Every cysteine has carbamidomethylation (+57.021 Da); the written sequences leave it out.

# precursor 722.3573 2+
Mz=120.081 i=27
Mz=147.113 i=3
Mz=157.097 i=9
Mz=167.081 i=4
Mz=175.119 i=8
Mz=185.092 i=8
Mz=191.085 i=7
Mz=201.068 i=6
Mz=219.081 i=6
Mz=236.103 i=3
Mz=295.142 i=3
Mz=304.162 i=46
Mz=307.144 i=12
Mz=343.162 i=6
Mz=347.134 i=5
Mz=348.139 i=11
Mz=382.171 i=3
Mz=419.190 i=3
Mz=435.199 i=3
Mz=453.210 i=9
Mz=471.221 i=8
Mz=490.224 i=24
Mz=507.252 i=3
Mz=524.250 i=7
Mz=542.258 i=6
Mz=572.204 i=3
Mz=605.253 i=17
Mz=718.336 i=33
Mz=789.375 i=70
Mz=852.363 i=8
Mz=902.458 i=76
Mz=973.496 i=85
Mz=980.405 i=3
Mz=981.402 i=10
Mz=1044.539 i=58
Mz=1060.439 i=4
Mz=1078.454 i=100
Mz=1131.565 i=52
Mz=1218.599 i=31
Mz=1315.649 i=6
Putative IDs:
1. AGPSSAALALDADER	confident
Chemical formula: C59H98N18O24 | Mass error: -0.1 ppm | Bond coverage: 13 of 14 | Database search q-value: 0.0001 | Source protein: Uncharacterized protein LOC113494867 (LOC113494867, A0A7E5VLV0) | Protein positions: 242-256 | Organism: Trichoplusia ni | Precursor neutral mass: 1442.700 Da | Residues the ladder does not order: A1-G2
Peak identities: internal-PS-CO at 157.097, internal-PS-H2O at 167.081, y1 at 175.119, internal-PS at 185.092, b4-H2O at 295.142, y2 at 304.162, internal-PSSA at 343.162, b5-H2O at 382.171, y3 at 419.190, b6-H2O at 453.210, b6 at 471.221, y4 at 490.224, b7-H2O at 524.250, b7 at 542.258, y5 at 605.253, y6 at 718.336, y7 at 789.375, y8 at 902.458, y9 at 973.496, y10 at 1044.539, y11 at 1131.565, y12 at 1218.599, y13 at 1315.649

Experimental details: Species listed for the study: Spodoptera frugiperda and Trichoplusia ni. Sample details: strain: High Five; material: cells; extract: tryptic peptides, high pH reversed-phase prefractionated; method: MaxQuant Andromeda peak list, HCD FTMS. Proteolysis: trypsin. Where isotope peaks gave a fragment's charge, it was converted to its singly charged m/z.